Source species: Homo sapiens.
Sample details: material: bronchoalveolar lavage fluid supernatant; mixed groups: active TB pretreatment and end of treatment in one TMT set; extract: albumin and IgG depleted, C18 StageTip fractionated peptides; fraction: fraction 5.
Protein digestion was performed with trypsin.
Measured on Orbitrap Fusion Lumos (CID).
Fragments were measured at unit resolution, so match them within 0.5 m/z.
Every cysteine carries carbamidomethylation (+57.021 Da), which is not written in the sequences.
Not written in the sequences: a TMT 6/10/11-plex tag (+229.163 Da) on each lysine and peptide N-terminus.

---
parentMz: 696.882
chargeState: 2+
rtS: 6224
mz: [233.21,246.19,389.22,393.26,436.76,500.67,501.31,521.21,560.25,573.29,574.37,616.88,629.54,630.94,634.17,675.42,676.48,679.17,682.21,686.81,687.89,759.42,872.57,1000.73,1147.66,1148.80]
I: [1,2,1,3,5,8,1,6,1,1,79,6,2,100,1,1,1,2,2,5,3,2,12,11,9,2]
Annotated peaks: 246.19 is y2 +IN, 393.26 is y3 +F, 521.21 is y4 +Q, 759.42 is b5, 872.57 is b6 +I, 1000.73 is b7 +Q, 1147.66 is b8 +F, 1148.80 is b8 isotope
First choice: SLEEAIQFIN (prob. 0.99)
Calculated monoisotopic mass: 1391.7499 Da
Bond coverage: 4 of 9
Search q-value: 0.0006
Protein match: Aldehyde dehydrogenase, dimeric NADP-preferring (ALDH3A1, P30838)
Species: Homo sapiens